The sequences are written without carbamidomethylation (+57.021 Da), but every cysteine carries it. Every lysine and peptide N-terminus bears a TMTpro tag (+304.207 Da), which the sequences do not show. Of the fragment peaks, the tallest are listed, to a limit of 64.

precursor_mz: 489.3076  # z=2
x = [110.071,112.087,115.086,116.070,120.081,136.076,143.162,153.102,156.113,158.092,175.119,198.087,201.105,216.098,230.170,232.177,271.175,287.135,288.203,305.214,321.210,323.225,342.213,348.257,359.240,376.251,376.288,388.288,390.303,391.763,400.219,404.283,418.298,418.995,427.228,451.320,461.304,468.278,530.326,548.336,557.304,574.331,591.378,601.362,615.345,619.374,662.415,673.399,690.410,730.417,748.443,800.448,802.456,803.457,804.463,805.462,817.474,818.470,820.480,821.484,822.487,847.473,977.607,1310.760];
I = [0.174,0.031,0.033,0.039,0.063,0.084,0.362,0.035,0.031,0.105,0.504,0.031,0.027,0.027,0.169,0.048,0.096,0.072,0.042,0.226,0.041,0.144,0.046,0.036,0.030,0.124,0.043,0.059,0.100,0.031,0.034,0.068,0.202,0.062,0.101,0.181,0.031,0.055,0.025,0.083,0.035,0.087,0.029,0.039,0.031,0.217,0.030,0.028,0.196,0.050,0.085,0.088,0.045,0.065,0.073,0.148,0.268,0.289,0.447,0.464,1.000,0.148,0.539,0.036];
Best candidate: VGSAALR
Reliability: 99%
Modified residues: only the fixed ones | Molecular formula: C36[13C]7H77N11[15N]2O12 | Precursor mass error: +1.7 ppm | Share of listed intensity explained: 32% | Backbone bonds with an ion: 6 of 6 | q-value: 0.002 | Source protein: Treacle protein (Tcof1, O08784) | Residues: 469-475 | Order not fixed by the main ion series: none
Ions assigned:
- 175.12: y1+
- 288.20: y2+
- 359.24: y3+
- 574.33: y6+
- 404.28: b1+
- 461.30: b2+
- 548.34: b3+
- 619.37: b4+
- 690.41: b5+
- 158.09: y1-NH3+
- 271.18: y2-NH3+
- 342.21: y3-NH3+
- 557.30: y6-NH3+
- 530.33: b3-H2O+
- 601.36: b4-H2O+
- 376.29: a1+
- 591.38: a4+
- 662.42: a5+
- 977.61: p+
- 198.09: int(GSA-H2O)
- 216.10: int(GSA)
- 287.14: int(GSAA)
- 112.09: imm R-NH3
- 305.21: cleaved tag

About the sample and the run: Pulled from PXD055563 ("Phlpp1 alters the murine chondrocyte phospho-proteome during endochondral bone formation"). Source organism: Mus musculus. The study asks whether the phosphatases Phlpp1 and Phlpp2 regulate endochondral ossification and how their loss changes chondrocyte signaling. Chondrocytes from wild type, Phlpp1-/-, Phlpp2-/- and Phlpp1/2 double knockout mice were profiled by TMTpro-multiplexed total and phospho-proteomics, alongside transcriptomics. Digestion of the proteins employed trypsin. Tandem mass spectra were obtained on Orbitrap Fusion Lumos.